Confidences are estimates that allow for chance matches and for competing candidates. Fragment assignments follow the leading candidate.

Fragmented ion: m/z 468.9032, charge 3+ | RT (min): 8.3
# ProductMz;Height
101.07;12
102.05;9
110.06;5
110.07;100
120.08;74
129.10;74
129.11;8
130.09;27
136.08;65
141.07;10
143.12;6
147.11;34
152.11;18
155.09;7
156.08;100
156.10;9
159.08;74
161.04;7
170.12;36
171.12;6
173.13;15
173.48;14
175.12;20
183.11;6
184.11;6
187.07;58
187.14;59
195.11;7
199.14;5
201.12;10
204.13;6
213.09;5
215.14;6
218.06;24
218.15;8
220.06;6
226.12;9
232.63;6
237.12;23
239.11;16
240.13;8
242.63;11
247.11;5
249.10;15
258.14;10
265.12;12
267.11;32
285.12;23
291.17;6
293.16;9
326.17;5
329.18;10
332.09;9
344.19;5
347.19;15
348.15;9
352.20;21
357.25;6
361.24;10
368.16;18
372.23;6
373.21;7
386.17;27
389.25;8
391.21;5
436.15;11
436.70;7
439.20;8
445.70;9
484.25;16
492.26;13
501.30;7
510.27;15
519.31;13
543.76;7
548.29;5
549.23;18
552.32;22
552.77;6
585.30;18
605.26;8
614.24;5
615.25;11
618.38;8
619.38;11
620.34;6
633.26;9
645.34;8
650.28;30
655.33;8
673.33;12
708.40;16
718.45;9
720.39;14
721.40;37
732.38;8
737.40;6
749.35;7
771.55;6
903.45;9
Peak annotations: Imm-E at 102.05 | Imm-H at 110.07 | Imm-F at 120.08 | y1-H2O at 129.10 | y1-NH3 at 130.09 | Imm-Y at 136.08 | y1 at 147.11 | y2-NH3 at 201.12 | y2 at 218.15 | y4^2 at 242.63 | y5^2 at 293.16 | y3-H2O at 329.18 | y3 at 347.19 | b2 at 352.20 | internal THE at 368.16 | internal K(+86.04)GT at 373.21 | b3-H2O at 391.21 | internal THEA at 439.20 | y4 at 484.25 | b4-H2O at 492.26 | b4 at 510.27 | y5 at 585.30 | a5 at 645.34 | b5-H2O at 655.33 | b5 at 673.33 | y6 at 732.38 | b7-H2O at 903.45
Peptide call: HK(+86.04)GTYFTHEAK (highly likely)
Mods: hydroxyisobutyrylation on K2
Calculated mass: 1403.6834 Da
Share of listed intensity explained: 36%
Source protein: Cell adhesion molecule 1 (Cadm1, Q8R5M8)
Position in protein: 416-426
Order taken from the database: H1-K2, G3-T4

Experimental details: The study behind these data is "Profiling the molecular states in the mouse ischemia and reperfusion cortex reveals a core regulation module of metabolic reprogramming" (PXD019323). Derived from Mus musculus. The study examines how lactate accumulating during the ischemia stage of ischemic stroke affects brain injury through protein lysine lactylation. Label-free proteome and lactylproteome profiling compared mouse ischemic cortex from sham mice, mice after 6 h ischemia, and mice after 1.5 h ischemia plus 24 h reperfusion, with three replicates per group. The sample was digested using trypsin. The instrument was Q Exactive Plus, and the fragmentation method was HCD.